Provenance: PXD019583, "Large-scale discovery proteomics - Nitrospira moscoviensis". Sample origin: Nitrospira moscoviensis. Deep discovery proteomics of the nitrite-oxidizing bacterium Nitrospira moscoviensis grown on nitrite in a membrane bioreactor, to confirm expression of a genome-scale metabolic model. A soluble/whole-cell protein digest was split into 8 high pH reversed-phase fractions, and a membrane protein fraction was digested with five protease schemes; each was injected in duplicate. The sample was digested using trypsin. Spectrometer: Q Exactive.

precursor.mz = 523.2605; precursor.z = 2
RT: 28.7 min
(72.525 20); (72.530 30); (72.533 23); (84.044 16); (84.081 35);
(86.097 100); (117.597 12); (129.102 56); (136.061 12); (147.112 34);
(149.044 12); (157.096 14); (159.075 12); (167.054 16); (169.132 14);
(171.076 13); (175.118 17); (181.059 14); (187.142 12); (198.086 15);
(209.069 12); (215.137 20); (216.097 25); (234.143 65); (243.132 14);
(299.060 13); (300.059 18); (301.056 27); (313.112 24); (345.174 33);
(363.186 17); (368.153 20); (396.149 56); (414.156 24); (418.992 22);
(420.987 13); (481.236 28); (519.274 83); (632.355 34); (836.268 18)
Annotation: y1 +K 147.112, y2 +S 234.143, y3 +E 363.186, y5 +GV 519.274, y6 +I 632.355, b4 313.112, b5 +T 414.156, y1-H2O 129.102, y3-H2O 345.174, b2-H2O 181.059, b5-H2O 396.149, a1 84.044, a2 171.076, internal GV 157.096, internal GT 159.075, internal TI-CO 187.142, internal GGT-H2O 198.086, internal TI 215.137, internal GGT 216.097, imm K-NH3 84.081, imm L/I 86.097
Match: [Gln->pyro-Glu]-QSGGTIGVESK (prob. 99%)
Formula: C43H72N12O18; Monoisotopic mass: 1044.5088 Da; Precursor error: -2.2 ppm; Matched intensity: 67%; Bond coverage: 6 of 10; Source protein: histidine kinase (NITMOv2_4074, A0A0K2GHM6)